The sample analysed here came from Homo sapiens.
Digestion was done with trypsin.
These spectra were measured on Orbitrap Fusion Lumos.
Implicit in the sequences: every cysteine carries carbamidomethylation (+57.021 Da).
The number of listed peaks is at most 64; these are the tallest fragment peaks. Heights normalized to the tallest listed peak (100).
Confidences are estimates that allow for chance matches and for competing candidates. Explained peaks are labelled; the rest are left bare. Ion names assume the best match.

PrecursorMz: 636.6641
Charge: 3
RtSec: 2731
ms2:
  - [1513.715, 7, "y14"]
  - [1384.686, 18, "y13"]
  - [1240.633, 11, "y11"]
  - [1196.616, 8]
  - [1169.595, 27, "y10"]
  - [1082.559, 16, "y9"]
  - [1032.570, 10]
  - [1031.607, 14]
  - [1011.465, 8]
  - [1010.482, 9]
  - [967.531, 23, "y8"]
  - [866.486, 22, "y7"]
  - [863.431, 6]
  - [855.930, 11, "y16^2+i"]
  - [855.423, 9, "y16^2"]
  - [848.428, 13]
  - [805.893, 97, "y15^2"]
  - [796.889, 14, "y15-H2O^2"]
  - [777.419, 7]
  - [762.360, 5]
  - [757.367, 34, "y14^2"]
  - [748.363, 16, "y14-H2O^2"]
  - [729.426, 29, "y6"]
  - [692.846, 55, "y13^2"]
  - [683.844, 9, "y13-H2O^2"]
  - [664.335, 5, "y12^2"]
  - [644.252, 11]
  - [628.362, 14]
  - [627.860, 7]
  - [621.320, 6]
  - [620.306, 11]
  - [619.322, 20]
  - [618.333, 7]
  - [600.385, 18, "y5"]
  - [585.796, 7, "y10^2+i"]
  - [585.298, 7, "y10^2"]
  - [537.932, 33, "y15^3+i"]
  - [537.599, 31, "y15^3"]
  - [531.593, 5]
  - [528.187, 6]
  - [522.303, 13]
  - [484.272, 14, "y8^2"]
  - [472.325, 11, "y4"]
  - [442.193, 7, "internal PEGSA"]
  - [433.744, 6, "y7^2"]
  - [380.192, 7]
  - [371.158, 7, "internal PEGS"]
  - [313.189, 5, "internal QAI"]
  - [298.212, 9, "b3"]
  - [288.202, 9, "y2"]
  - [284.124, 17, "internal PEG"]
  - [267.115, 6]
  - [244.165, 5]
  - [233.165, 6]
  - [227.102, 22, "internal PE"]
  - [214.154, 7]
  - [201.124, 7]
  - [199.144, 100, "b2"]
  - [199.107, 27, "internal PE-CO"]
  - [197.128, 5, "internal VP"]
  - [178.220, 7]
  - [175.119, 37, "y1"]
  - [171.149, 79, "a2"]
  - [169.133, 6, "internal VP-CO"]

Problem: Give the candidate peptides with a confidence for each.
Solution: VVVPEGSASDTHEQAILR, probability 99%